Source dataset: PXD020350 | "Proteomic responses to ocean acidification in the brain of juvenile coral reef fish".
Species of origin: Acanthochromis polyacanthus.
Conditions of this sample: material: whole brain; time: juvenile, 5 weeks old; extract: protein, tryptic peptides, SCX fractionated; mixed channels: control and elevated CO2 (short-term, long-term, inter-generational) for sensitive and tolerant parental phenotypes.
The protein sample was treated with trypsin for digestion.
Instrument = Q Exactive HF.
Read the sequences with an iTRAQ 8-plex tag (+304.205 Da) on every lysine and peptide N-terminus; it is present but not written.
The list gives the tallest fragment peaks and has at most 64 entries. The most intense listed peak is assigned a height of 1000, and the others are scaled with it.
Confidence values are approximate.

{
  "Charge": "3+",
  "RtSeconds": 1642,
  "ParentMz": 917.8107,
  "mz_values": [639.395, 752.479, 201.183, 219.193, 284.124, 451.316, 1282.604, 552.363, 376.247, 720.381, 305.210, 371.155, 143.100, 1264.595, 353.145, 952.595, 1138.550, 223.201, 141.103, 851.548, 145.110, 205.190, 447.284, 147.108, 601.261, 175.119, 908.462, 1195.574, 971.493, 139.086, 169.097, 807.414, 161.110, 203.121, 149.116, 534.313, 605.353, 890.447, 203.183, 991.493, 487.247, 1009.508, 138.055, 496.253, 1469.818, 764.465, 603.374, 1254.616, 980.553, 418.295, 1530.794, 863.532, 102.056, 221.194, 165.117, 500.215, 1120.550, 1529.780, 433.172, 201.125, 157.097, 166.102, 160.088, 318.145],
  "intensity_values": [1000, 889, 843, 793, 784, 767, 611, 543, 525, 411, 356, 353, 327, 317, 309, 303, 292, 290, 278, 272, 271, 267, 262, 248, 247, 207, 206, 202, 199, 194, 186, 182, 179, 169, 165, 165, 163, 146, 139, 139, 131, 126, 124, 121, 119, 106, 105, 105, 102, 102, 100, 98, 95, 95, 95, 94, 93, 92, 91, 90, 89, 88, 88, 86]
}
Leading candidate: AASADSTTEGSPADSFTVLSTK
P(correct): 0.99
Runners-up: none
PTMs: only the fixed ones
Formula: C103[13C]14H191N29[15N]2O44
Calculated mass: 2750.4072 Da
Precursor neutral mass: 2750.410 Da
Explained peaks:
- y1, 451.316
- y2, 552.363
- y3, 639.395
- y4, 752.479
- y5, 851.548
- y6, 952.595
- y11, 1469.818
- b1, 376.247
- b2, 447.284
- b3, 534.313
- b4, 605.353
- b5, 720.381
- b6, 807.414
- b7, 908.462
- b8, 1009.508
- b9, 1138.550
- b10, 1195.574
- b11, 1282.604
- b7-H2O, 890.447
- b8-H2O, 991.493
- b9-H2O, 1120.550
- b11-H2O, 1264.595
- internal PA-CO, 141.103
- internal PA, 169.097
- internal TV, 201.125
- internal PAD, 284.124
- internal EGSP, 371.155
- imm. E, 102.056
- whole tag, 305.210